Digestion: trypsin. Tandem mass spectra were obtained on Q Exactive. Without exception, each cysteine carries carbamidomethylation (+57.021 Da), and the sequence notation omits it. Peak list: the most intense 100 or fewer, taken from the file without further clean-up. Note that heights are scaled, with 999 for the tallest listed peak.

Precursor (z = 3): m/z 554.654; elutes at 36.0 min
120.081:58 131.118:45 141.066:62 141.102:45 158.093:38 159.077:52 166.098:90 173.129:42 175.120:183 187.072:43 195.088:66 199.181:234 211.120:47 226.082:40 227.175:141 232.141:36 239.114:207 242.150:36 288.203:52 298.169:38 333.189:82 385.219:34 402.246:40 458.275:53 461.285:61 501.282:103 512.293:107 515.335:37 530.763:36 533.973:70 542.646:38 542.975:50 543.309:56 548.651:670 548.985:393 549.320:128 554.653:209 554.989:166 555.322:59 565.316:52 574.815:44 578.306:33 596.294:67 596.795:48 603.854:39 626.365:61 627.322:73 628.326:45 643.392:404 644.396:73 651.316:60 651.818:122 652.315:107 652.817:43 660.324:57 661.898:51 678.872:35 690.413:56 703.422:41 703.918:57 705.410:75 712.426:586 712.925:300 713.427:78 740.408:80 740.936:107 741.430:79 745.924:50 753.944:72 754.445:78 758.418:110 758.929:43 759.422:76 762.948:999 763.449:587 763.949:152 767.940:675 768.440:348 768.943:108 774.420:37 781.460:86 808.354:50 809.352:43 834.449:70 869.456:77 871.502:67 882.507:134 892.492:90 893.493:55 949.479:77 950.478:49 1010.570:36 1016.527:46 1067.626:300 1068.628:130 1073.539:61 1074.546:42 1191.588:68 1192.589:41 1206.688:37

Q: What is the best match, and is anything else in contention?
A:
1) HTTVRPVIDQINLR [0.99]

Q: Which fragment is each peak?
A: 158.09 (y1-NH3) | 175.12 (y1) | 211.12 (a2) | 239.11 (b2) | 242.15 (internal QI) | 288.20 (y2) | 298.17 (b5^2) | 385.22 (y3-NH3) | 402.25 (y3) | 458.28 (internal TTVR) | 501.28 (b9-H2O^2) | 515.34 (y4) | 548.65 (p-H2O^3) | 548.99 (p-H2O^3 iso1) | 549.32 (p-H2O^3 iso2) | 554.65 (p^3) | 554.99 (p^3 iso1) | 555.32 (p^3 iso2) | 565.32 (b10-H2O^2) | 578.31 (b5-NH3) | 603.85 (y10-NH3^2) | 626.37 (y5-NH3) | 643.39 (y5) | 644.40 (y5 iso1) | 661.90 (y11^2) | 678.87 (b12-H2O^2) | 703.42 (y12-H2O^2) | 703.92 (y12-NH3^2) | 712.43 (y12^2) | 712.93 (y12^2 iso1) | 713.43 (y12^2 iso2) | 740.41 (y6-H2O) | 753.94 (y13-H2O^2) | 754.45 (y13-NH3^2) | 758.42 (y6) | 759.42 (y6 iso1) | 762.95 (y13^2) | 763.45 (y13^2 iso1) | 763.95 (y13^2 iso2) | 774.42 (b7-NH3) | 871.50 (y7) | 1067.63 (y9) | 1068.63 (y9 iso1) | 1206.69 (y10-NH3)

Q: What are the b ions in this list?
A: b2 and b5.

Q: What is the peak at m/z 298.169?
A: The m/z 298.169 peak is b5^2, meaning the first 5 residues (HTTVR), charge 2+.

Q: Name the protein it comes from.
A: GCS light chain (FUG_LOCUS506485, A0A2H3H1I5, Gibberella zeae), residues 204 to 217.

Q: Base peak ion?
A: The peak at m/z 762.948 is y13^2: the last 13 residues (TTVRPVIDQINLR), charge 2+.